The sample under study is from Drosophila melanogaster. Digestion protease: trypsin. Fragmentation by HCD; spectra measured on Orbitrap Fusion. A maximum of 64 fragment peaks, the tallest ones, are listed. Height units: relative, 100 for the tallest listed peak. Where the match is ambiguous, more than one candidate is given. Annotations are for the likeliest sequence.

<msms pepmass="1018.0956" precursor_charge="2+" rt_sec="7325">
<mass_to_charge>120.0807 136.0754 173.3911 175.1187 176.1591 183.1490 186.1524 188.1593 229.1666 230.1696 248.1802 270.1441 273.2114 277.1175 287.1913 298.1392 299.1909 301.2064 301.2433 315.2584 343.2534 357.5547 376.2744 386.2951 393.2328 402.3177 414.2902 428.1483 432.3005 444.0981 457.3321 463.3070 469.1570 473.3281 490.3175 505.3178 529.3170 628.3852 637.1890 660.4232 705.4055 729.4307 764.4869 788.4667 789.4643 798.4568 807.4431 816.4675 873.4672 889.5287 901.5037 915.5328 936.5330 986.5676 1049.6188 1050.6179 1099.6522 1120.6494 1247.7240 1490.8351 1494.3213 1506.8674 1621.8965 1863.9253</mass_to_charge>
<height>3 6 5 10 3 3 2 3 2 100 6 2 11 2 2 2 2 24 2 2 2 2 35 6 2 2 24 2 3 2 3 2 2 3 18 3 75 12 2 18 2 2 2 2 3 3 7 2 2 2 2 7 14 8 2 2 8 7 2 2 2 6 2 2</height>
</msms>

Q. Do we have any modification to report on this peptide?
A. Yes, the peptide has a TMT 6/10/11-plex tag on the N-terminus and a TMT 6/10/11-plex tag on K15.

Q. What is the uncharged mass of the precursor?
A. Take the m/z, subtract 1.00728, multiply what remains by 2, and you get 2034.177 Da.

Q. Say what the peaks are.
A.
376.27: y1+
490.32: y2+
660.42: y4+
789.46: y5+
936.53: y6+
1049.62: y7+
1120.65: y8+
1506.87: y12+
1621.90: y13+
301.21: b1+
414.29: b2+
529.32: b3+
628.39: b4+
729.43: b5+
816.47: b6+
915.53: b7+
986.57: b8+
1099.65: b9+
798.46: b6-H2O+
273.21: a1+
386.30: a2+
788.47: a6+
277.12: FE internal
120.08: Imm-F
230.17: intact tag
1050.62: y7+ 13C

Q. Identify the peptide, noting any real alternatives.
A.
1) (+229.16)-ALDVTSVAIFEGINK(+229.16) - high

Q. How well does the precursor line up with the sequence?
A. The calculated m/z comes out at 1018.0956, for an error of 0.0 ppm.

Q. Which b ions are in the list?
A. b1, b2, b3, b4, b5, b6, b7, b8 and b9.

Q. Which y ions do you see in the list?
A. y1, y2, y4, y5, y6, y7, y8, y12 and y13.

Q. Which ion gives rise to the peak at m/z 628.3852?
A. Peak m/z 628.3852 -> b4+: the first 4 residues (ALDV), charge 1+.